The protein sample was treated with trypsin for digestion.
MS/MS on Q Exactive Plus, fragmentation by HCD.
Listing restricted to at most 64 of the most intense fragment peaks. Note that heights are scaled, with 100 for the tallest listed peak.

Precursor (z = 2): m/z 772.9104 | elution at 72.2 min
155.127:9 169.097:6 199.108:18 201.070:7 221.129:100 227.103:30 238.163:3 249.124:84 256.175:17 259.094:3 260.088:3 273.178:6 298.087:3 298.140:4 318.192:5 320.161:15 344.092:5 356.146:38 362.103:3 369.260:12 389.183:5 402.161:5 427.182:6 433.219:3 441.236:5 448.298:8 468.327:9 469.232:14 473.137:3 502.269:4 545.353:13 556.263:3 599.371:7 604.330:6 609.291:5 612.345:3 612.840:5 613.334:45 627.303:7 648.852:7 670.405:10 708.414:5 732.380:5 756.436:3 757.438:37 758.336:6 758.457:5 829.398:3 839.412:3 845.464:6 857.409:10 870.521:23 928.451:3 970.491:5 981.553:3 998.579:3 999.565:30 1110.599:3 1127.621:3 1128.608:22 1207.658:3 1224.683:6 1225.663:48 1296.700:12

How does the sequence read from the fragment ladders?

The precursor is at m/z 772.9104, its charge is 2+, and its neutral mass is 1543.806 Da.

y series, read from the C-terminus, starting from water plus a proton (19.018):
y1 155.127: +136.109 = K(+8.01)
y2 256.175: +101.048 = T
y3 369.260: +113.085 = L/I
y4 468.327: +99.067 = V
y5 599.371: +131.044 = M
y6 670.405: +71.034 = A
y7 757.438: +87.033 = S
y8 870.521: +113.083 = L/I
y9 999.565: +129.044 = E
y10 1128.608: +129.043 = E
y11 1225.663: +97.055 = P
y12 1296.700: +71.037 = A
From the final y ion to the whole peptide (MH+): 248.11 = a gap that could be F + T

Reading the b ions from the N-terminus, with a proton (1.007) as the start:
b2 249.124: +248.117 = a gap that could be F + T
b3 320.161: +71.037 = A

That gives (248.117 Da)APEELSAMVLTK[Label:13C(6)15N(2)]; these steps do not settle the rest. Read L as L or I.

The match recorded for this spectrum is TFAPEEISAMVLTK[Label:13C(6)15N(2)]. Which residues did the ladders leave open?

TF accounts for the 248.117 gap (calc. 248.116).
Total: 1543.805 Da calculated, 1543.806 Da from the precursor.

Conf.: very strong
Peak labels: a2 (221.129); b2 (249.124); y11 (1225.663); y11^2 (613.334); int PEE (356.146); y7 (757.438); int PE (227.103); y9 (999.565); y8 (870.521); y10 (1128.608); int PE-CO (199.108); y2 (256.175); b3 (320.161); int PEEI (469.232); y12 (1296.700); y3 (369.260); b8-H2O (857.409); y6 (670.405); y1 (155.127); y4 (468.327); int PEEISA (627.303); y5 (599.371); y12^2 (648.852); int APEE (427.182); y11-H2O^2 (604.330); int AP (169.097); int SAMV (389.183); int APE (298.140); y10-H2O (1110.599); int PEEIS (556.263); y2-H2O (238.163); y11-H2O (1207.658); y9-H2O (981.553); int EE (259.094)